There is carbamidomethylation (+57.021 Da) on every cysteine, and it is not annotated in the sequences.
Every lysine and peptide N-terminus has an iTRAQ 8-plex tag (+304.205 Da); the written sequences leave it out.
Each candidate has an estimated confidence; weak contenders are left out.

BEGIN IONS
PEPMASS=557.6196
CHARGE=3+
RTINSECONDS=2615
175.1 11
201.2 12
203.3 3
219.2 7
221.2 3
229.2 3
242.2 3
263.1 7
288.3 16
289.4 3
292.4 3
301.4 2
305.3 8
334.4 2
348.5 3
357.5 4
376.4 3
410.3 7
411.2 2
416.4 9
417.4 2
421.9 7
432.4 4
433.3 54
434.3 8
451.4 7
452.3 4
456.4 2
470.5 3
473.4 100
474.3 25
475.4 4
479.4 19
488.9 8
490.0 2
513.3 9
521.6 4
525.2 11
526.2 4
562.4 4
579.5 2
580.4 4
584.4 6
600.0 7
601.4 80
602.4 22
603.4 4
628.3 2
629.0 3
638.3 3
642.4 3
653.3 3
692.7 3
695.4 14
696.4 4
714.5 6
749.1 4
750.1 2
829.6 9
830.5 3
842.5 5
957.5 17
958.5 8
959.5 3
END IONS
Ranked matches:
* QDFM[+15.9949]DLQGQLR (99%)
Chemical formula: C64[13C]7H115N20[15N]O23S; Calculated monoisotopic mass: 1669.8401 Da; Source protein: Carnitine O-acetyltransferase (Crat, Q704S8); Protein positions: 127-137; Order not fixed by the main ion series: none
Annotation: y1 175.1 | y2 288.3 | y3 416.4 | y4 473.4 | y5 601.4 | y5^2 301.4 | y6 714.5 | y7 829.6 | y8^2 488.9 | y9^2 562.4 | b1 433.3 | b3 695.4 | b4 842.5 | b5 957.5 | b5^2 479.4 | b7^2 600.0 | b8^2 628.3 | y4-17 456.4 | y3+i 417.4 | b1+i 434.3 | y4+i 474.3 | y5+i 602.4 | b3+i 696.4 | y7+i 830.5

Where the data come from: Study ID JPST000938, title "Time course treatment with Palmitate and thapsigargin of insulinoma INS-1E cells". Source organism: Rattus rattus. The sample: material: INS-1E insulinoma cells; strain: INS-1E. The peptides come from proteins digested with trypsin. Fragmentation by CID; spectra measured on LTQ Orbitrap Velos. Expect fragment mass errors of up to 0.5 m/z.